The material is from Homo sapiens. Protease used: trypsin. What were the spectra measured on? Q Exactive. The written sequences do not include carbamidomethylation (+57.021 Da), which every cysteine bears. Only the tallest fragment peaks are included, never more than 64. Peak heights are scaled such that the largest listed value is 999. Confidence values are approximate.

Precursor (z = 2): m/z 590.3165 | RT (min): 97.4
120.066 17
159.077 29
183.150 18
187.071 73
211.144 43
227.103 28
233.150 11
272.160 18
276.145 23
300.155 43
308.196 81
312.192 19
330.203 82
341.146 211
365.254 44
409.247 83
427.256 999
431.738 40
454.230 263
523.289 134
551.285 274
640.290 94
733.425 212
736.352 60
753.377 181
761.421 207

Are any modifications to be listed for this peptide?
No modification to report.

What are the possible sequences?
DAIPENLPPLT (0.99)

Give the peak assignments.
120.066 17 y1
159.077 29 a2
183.150 18 internal IP-CO
187.071 73 b2
211.144 43 internal IP
227.103 28 internal PE
233.150 11 y2
272.160 18 a3
276.145 23 ?
300.155 43 b3
308.196 81 internal LPP
312.192 19 y3-H2O
330.203 82 y3
341.146 211 internal PEN
365.254 44 ?
409.247 83 y4-H2O
427.256 999 y4
431.738 40 ?
454.230 263 internal IPEN
523.289 134 ?
551.285 274 internal PENLP
640.290 94 b6
733.425 212 ?
736.352 60 b7-NH3
753.377 181 b7
761.421 207 ?

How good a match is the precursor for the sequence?
The deviation from the calculated m/z of 590.3164 is +0.1 ppm.